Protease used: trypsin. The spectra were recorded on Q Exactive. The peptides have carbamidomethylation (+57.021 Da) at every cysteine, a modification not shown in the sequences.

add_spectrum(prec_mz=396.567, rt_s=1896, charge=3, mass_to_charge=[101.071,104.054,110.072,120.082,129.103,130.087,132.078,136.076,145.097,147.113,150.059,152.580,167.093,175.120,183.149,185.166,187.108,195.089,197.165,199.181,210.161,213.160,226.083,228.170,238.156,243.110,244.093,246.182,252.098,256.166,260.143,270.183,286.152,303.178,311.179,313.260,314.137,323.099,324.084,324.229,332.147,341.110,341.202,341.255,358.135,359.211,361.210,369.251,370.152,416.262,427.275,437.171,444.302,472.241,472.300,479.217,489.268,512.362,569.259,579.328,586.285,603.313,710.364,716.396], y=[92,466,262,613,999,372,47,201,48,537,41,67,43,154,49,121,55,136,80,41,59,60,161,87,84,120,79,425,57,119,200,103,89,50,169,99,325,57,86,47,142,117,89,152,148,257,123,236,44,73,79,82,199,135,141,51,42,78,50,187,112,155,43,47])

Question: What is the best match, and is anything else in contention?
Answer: MKVILNQDVK
Chance of being right: 0.99
Other contenders: -

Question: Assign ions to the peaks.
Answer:
147.113 → y1
246.182 → y2
361.210 → y3
489.268 → y4
603.313 → y5
716.396 → y6
260.143 → b2
359.211 → b3
472.300 → b4
129.103 → y1-H2O
130.087 → y1-NH3
228.170 → y2-H2O
472.241 → y4-NH3
586.285 → y5-NH3
341.202 → b3-H2O
444.302 → a4
341.255 → int(KVI)
358.135 → int(NQD)
101.071 → Imm-Q
104.054 → Imm-M

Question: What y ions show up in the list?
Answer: y1, y2, y3, y4, y5 and y6.